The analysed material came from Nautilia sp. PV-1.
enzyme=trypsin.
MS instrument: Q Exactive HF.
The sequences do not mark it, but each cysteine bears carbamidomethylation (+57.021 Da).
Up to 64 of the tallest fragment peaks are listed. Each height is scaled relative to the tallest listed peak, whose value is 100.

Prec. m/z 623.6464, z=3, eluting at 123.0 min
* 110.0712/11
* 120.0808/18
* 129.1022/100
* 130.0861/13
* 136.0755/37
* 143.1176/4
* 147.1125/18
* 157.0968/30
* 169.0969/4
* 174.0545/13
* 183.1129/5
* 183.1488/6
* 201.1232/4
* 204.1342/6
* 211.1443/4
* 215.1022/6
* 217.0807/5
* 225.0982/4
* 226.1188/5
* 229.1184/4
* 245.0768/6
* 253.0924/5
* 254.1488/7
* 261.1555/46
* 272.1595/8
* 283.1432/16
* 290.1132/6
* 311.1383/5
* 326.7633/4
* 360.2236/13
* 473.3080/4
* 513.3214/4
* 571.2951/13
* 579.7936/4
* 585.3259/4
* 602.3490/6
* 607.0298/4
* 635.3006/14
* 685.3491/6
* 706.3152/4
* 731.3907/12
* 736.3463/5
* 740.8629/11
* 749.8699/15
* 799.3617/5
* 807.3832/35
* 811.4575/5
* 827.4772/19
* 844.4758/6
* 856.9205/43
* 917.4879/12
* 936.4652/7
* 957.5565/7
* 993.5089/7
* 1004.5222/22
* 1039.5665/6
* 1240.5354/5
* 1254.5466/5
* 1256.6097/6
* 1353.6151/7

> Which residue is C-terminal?
Lysine, K.

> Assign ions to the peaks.
| m/z | ion |
|---|---|
| 147.1125 | y1 +K |
| 204.1342 | y2 +G |
| 261.1555 | y3 +G |
| 360.2236 | y4 +V |
| 473.3080 | y5 +L |
| 602.3490 | y6 +E |
| 731.3907 | y7 +E |
| 917.4879 | y9 +SV |
| 1004.5222 | y10 +S |
| 571.2951 | y11^2 +H |
| 1256.6097 | y12 +D |
| 685.3491 | y13^2 +L |
| 749.8699 | y14^2 +E |
| 807.3832 | y15^2 +D |
| 856.9205 | y16^2 +V |
| 157.0968 | b2 +GV |
| 130.0861 | y1-17 |
| 585.3259 | y6-17 |
| 740.8629 | y14-18^2 |
| 129.1022 | a2 |
| 201.1232 | internal-LD-28 |
| 215.1022 | internal-VD |
| 217.0807 | internal-DE-28 |
| 225.0982 | internal-HS |
| 229.1184 | internal-LD |
| 245.0768 | internal-DE |
| 253.0924 | internal-DH |
| 110.0712 | H immonium |

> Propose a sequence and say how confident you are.
GVVDELDHSSVEELVGGK (near certain)

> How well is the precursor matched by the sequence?
Calculated m/z 623.6461 implies an error of +0.6 ppm.

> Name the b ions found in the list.
b2.

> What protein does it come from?
3-polyprenyl-4hydroxybenzoate decarboxylase (NAMH_1077, B9LA18, Nautilia profundicola), residues 418 to 435.

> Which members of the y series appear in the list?
y1, y2, y3, y4, y5, y6, y7, y9, y10, y11, y12, y13, y14, y15 and y16.